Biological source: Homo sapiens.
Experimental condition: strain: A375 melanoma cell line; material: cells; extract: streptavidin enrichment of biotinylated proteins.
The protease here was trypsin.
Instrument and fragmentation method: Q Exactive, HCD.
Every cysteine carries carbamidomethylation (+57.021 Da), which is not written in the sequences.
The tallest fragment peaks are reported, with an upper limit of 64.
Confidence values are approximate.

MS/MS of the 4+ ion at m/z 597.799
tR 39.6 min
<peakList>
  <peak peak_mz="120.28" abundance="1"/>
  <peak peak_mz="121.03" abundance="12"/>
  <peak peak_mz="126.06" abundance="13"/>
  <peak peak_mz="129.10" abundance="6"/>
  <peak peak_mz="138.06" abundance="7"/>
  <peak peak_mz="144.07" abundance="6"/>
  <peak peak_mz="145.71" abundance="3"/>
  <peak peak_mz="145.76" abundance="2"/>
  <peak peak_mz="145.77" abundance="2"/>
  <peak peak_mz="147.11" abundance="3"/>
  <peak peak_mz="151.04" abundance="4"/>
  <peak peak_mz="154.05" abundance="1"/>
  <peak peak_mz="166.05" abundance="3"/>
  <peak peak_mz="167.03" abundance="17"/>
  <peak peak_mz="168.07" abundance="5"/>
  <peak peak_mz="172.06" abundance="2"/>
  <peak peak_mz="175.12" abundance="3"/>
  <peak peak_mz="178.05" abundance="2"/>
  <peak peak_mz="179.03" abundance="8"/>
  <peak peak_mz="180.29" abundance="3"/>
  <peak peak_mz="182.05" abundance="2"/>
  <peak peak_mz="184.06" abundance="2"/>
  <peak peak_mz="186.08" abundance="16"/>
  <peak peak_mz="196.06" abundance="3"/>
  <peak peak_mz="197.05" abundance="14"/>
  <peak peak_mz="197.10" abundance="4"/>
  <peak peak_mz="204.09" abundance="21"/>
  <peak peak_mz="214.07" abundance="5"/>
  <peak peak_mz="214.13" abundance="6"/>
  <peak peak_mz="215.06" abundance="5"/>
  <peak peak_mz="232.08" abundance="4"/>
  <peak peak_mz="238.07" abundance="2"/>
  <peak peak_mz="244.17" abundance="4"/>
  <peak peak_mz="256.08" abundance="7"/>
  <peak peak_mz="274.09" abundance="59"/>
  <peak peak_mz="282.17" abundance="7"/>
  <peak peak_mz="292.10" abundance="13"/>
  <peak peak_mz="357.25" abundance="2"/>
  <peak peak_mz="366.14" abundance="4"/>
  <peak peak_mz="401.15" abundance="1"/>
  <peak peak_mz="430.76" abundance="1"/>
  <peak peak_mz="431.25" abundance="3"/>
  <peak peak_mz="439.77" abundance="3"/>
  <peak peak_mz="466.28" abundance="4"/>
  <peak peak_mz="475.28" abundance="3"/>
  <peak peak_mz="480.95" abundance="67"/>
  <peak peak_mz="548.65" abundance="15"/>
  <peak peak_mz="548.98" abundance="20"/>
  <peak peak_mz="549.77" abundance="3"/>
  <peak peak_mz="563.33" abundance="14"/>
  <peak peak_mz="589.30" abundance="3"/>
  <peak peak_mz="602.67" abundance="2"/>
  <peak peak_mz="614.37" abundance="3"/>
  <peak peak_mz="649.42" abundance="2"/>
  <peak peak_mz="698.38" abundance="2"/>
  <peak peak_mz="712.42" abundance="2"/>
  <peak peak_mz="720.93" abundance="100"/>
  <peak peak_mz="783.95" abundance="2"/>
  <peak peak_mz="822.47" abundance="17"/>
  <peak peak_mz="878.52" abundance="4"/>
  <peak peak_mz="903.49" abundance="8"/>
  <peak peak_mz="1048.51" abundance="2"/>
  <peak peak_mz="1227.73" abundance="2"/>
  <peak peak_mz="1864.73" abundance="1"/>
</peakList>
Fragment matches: 175.12 y_1 +R | 466.28 y_4 +PPP | 563.33 y_5 +P | 282.17 y_5^2+ | 1227.73 y_11 | 614.37 y_11^2+ | 214.13 b_2 +GR | 649.42 b_6 | 878.52 b_8 +TQ | 439.77 b_8^2+ | 197.10 b_2-NH3 | 430.76 b_8-H2O^2+ | 431.25 b_8-NH3^2+ | 138.06 HexNAc fragment oxonium | 144.07 HexNAc fragment oxonium | 168.07 HexNAc-2H2O oxonium | 186.08 HexNAc-H2O oxonium | 204.09 HexNAc oxonium | 274.09 NeuAc-H2O oxonium | 292.10 NeuAc oxonium | 366.14 HexHexNAc oxonium | 480.95 Y0^3+ | 548.65 Y1^3+ | 720.93 Y0^2+ | 822.47 Y1^2+ | 548.98 Y1^3+ iso1
ID: GRPPKLT[+947.3230]QPPPPR (fairly high, 90%)
Mods: O-linked sugar of composition HexNAc1Hex1NeuAc2 on T7; Bonds covered: 5 of 12; Protein's organism: Homo sapiens